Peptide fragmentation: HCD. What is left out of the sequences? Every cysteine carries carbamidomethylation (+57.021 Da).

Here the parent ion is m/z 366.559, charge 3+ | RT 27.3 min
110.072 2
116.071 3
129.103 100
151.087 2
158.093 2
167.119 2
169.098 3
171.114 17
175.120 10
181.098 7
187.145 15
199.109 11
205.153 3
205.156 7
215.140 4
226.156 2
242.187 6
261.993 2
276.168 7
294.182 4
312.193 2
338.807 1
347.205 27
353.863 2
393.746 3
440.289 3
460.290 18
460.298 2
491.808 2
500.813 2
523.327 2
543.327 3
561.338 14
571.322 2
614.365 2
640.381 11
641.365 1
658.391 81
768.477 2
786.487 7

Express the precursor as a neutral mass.
The neutral mass is 1096.655 Da, from (m/z − 1.00728) × 3.

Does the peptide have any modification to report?
Negative.

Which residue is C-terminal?
Arginine, R.

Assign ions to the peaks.
y(1)-17 158.093, a(2) 171.114, y(1) 175.120, b(2)-18 181.098, internal-TL-28 187.145, b(2) 199.109, internal-TL 215.140, internal-KP 226.156, internal-LK 242.187, y(2) 276.168, b(3)-18 294.182, b(3) 312.193, y(3) 347.205, y(7)^2 393.746, b(4) 440.289, y(4) 460.290, y(9)-18^2 491.808, y(9)^2 500.813, y(5)-18 543.327, y(5) 561.338, y(6)-18 640.381, y(6)-17 641.365, y(6) 658.391, y(7)-18 768.477, y(7) 786.487

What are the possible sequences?
1. PTLKPTLATR (0.90)

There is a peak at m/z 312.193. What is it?
The peak at m/z 312.193 is the ion b(3), which here means the first 3 residues (PTL), charge 1+.

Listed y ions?
y1, y2, y3, y4, y5, y6, y7 and y9.

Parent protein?
Methyl-CpG-binding domain protein 1 (MBD1, Q9UIS9), residues 419 to 428.

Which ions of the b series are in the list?
b2, b3 and b4.